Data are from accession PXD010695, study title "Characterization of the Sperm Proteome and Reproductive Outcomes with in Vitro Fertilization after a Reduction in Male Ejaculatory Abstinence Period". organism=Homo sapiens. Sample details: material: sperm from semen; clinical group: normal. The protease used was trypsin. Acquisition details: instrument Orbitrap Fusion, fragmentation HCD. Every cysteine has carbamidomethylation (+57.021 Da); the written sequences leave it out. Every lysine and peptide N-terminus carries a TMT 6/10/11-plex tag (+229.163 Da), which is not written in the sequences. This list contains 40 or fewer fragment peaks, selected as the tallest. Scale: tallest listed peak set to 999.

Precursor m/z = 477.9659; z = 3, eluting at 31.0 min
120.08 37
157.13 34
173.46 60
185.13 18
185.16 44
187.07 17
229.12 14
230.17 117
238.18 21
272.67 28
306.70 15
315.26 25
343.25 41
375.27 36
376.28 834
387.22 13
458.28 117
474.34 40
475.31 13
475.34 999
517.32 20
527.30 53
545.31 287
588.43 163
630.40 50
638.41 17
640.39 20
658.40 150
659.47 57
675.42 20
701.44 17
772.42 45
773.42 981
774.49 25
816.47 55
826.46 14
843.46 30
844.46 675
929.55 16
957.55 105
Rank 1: IDSLDALVK
Posterior probability: 0.99
Mods: only the fixed ones; Calculated mass: 1430.8750 Da; Error: +0.6 ppm; Matched intensity: 92%; Backbone bonds with an ion: 8 of 8; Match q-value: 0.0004; Source protein: Dynein regulatory complex subunit 3 (DRC3, Q9H069); Observed mass: 1430.876 Da
Explained peaks: 157.13 [internal-AL-CO]; 185.13 [internal-AL]; 187.07 [internal-DA]; 229.12 [internal-LD]; 230.17 [whole tag]; 238.18 [y_2++]; 315.26 [a_1]; 343.25 [b_1]; 376.28 [y_1]; 458.28 [b_2]; 475.34 [y_2]; 517.32 [a_3]; 527.30 [b_3-H2O]; 545.31 [b_3]; 588.43 [y_3]; 630.40 [a_4]; 640.39 [b_4-H2O]; 658.40 [b_4]; 659.47 [y_4]; 773.42 [b_5]; 774.49 [y_5]; 816.47 [a_6]; 826.46 [b_6-H2O]; 844.46 [b_6]; 929.55 [a_7]; 957.55 [b_7]